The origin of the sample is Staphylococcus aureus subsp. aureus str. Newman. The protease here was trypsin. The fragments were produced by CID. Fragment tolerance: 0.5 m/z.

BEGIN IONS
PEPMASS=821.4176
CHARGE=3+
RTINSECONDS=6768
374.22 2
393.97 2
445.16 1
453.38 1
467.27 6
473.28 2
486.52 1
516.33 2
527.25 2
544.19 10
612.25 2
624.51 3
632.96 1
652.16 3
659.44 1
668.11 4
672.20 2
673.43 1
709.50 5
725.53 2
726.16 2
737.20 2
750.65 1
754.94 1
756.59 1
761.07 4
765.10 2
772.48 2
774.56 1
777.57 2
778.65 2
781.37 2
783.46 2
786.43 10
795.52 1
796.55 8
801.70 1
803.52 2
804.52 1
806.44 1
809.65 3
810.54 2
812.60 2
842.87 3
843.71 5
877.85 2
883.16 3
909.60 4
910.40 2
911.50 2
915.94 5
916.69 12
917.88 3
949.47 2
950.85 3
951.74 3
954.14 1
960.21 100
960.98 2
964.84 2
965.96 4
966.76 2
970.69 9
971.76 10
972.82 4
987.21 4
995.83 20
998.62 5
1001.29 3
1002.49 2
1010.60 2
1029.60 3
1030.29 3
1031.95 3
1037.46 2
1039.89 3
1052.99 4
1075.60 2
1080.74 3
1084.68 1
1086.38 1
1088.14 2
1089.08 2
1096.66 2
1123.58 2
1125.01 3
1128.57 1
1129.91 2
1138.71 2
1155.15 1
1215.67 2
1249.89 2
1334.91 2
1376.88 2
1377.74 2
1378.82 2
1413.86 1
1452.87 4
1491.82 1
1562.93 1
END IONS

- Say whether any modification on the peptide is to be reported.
  Yes, record carbamidomethylation on C3 and a heavy SILAC label on K23.

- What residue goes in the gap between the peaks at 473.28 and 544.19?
  Gap 70.91: alanine (A), residue mass 71.04.

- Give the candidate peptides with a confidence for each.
  1. VNC[+57.0215]VAPGPFWSPLQISGGQPQSK[+8.0142] (99%)

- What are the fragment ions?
  467.27 -> y4, 473.28 -> b4, 544.19 -> b5, 668.11 -> y13++, 709.50 -> y7, 761.07 -> y14++, 796.55 -> y8, 883.16 -> y16++, 909.60 -> y9, 960.21 -> y18++, 995.83 -> y19++, 998.62 -> b19++, 1215.67 -> b11